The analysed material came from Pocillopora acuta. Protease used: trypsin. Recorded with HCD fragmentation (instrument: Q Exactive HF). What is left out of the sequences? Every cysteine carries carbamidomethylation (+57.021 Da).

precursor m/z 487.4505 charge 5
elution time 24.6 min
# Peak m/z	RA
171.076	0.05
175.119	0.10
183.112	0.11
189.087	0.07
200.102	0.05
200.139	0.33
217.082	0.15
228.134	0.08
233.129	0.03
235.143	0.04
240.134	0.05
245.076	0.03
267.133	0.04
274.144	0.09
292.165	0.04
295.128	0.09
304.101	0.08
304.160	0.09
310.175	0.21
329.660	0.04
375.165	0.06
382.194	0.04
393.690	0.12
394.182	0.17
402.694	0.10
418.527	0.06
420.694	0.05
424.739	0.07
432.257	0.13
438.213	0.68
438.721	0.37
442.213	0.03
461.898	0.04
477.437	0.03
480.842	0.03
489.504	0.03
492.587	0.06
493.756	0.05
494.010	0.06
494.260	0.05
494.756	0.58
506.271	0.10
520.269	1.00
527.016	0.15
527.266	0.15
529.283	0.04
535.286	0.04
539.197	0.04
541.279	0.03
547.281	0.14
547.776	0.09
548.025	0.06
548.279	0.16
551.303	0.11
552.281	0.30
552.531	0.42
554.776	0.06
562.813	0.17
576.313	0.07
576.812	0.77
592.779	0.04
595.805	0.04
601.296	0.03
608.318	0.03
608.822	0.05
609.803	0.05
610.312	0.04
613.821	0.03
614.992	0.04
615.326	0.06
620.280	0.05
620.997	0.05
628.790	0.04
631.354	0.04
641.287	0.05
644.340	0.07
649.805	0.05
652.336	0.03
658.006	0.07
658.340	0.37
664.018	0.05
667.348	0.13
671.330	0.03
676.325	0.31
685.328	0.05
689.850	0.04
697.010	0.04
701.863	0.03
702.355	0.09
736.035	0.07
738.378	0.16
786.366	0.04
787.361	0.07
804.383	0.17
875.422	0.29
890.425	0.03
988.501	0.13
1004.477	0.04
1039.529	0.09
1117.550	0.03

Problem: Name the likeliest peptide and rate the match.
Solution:
  NLTDEEKKPYNILAQEDKER (near certain)

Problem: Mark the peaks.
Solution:
m/z 520.27: b13 3+
m/z 438.21: y7 2+
m/z 494.76: y8 2+
m/z 200.14: a2
m/z 676.33: y5
m/z 875.42: y7
m/z 804.38: y6
m/z 394.18: y6-NH3 2+
m/z 738.38: y12 2+
m/z 217.08: internal TD
m/z 547.28: y4
m/z 432.26: y3
m/z 988.50: y8
m/z 393.69: y6-H2O 2+
m/z 551.30: y9 2+
m/z 175.12: y1
m/z 402.69: y6 2+
m/z 702.36: y17 3+
m/z 274.14: y4 2+
m/z 304.16: y2
m/z 228.13: b2
m/z 189.09: internal TD-CO
m/z 736.04: y18 3+
m/z 787.36: y6-NH3
m/z 375.17: internal PYN
m/z 492.59: y12 3+
m/z 609.80: b10 2+
m/z 664.02: y16 3+
m/z 200.10: internal AQ
m/z 621.00: y15 3+
m/z 786.37: y6-H2O
m/z 689.85: y11 2+
m/z 329.66: y5-H2O 2+
m/z 535.29: y13 3+
m/z 245.08: internal DE
m/z 601.30: b10-NH3 2+
m/z 608.32: y10 2+

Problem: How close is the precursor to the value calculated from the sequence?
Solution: The expected m/z is 487.4509, making the error -0.9 ppm.

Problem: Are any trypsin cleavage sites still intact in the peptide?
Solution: Cleavage was missed after K7 and K18, for a total of 2.

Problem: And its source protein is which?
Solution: HMG box domain-containing protein (pdam_00008714, A0A3M6TG64, Pocillopora damicornis), residues 86 to 105 (not unique: other genes encoding it, 1).